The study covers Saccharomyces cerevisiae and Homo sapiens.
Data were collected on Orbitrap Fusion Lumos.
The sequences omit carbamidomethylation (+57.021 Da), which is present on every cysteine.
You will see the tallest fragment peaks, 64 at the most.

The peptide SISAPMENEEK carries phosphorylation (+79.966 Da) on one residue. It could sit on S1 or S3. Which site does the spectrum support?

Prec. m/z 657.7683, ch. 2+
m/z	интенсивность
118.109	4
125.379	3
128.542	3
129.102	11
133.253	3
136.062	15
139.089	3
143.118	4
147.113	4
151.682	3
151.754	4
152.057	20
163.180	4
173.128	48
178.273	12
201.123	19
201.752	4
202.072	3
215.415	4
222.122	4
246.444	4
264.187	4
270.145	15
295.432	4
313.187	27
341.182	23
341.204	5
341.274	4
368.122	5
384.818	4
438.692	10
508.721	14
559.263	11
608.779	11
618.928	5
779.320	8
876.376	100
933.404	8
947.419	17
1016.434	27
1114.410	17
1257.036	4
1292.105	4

S3 carries the modification: SIS(ph)APMENEEK. Putting the modification on S3 matches b2 at 201.123 and y9 at 1114.410; putting it on S1 does not.

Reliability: firm
Fragment assignments:
876.376 → y7
173.128 → a2
1016.434 → y9-H3PO4
341.182 → b4-H3PO4
201.123 → b2
947.419 → y8
1114.410 → y9
270.145 → b3-H3PO4
508.721 → y9-H3PO4++
608.779 → p-H3PO4++
129.102 → y1-H2O
438.692 → y7++
779.320 → y6
368.122 → b3
147.113 → y1